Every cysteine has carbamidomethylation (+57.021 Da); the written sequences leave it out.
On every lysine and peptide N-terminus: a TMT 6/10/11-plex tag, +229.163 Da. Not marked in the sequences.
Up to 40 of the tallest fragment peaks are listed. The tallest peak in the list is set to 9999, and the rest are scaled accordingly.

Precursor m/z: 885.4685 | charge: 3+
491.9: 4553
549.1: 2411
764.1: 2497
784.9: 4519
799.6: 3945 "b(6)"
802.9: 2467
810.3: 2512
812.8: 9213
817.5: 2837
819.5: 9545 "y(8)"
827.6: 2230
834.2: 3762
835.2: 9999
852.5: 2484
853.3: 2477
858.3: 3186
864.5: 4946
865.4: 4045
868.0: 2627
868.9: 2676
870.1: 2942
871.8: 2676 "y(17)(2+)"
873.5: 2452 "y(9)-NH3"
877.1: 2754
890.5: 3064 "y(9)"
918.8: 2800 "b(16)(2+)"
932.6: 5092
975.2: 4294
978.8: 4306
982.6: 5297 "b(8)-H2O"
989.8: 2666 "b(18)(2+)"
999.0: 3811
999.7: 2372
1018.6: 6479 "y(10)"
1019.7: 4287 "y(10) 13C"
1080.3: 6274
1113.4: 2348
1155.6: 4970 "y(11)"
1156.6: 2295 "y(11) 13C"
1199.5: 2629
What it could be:
1. AIQEGANSIVSSLHQAAAAACLSR (confidence 0.90)
Elemental formula: C108[13C]4H189N34[15N]O37S
Calculated monoisotopic mass: 2653.3809 Da
Precursor error: +1.0 ppm
Explained intensity: 32%
Backbone bonds with an ion: 7 of 23
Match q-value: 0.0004
Protein match: Adenomatous polyposis coli protein (APC, P25054)
Position in protein: 2103-2126
Residues whose order the peaks leave open: A1-A6, S8-L13, A19-R24

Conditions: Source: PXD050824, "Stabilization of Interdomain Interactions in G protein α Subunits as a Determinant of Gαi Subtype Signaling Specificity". Organism: Homo sapiens. Peptides were produced with trypsin as the protease. Fragment spectra were generated by CID and measured on Orbitrap Fusion. Fragments were measured at unit resolution, so match them within 0.5 m/z.